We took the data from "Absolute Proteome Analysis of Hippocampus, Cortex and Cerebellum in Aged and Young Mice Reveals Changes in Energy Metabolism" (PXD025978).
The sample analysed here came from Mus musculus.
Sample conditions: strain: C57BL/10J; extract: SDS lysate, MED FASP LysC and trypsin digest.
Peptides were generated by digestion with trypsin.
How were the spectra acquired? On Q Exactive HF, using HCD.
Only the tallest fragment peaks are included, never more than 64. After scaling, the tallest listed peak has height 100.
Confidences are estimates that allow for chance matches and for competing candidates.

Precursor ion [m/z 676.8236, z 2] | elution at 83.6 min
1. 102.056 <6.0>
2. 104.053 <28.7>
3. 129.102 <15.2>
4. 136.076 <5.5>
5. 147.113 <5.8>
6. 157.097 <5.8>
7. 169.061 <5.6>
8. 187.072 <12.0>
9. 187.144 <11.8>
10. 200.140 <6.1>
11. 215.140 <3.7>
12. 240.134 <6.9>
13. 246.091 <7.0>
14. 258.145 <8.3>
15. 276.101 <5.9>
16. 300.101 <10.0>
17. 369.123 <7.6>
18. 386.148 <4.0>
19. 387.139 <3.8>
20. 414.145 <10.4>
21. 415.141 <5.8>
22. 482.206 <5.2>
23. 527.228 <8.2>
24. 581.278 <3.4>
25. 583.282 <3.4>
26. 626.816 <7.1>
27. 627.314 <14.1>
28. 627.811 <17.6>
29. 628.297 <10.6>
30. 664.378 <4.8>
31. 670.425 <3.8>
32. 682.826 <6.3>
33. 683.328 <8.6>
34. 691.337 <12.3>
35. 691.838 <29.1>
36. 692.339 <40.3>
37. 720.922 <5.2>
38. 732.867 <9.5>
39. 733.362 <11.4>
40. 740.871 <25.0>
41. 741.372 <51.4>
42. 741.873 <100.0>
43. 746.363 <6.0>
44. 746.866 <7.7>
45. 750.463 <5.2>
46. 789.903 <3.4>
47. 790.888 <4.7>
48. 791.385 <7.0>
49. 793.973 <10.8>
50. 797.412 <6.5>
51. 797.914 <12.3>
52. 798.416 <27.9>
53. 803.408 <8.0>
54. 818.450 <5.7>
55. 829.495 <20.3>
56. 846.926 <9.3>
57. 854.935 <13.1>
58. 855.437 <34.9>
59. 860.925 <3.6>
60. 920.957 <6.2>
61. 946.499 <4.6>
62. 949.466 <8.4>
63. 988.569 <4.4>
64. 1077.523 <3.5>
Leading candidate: SGMMQCVIAVADK (confidence 90%)
Theoretical neutral mass: 1351.6298 Da | Precursor mass error: +2.1 ppm | Bonds covered: 4 of 12 | From protein: Phosphatidylinositol 4-kinase alpha (Pi4ka, E9Q3L2) | Protein's organism: Mus musculus | Order not fixed by the main ion series: S1-M3, C6-D12
Peak identities:
- 147.113: y1
- 818.450: y8
- 946.499: y9
- 1077.523: y10
- 276.101: b3
- 129.102: y1-H2O
- 104.053: immonium M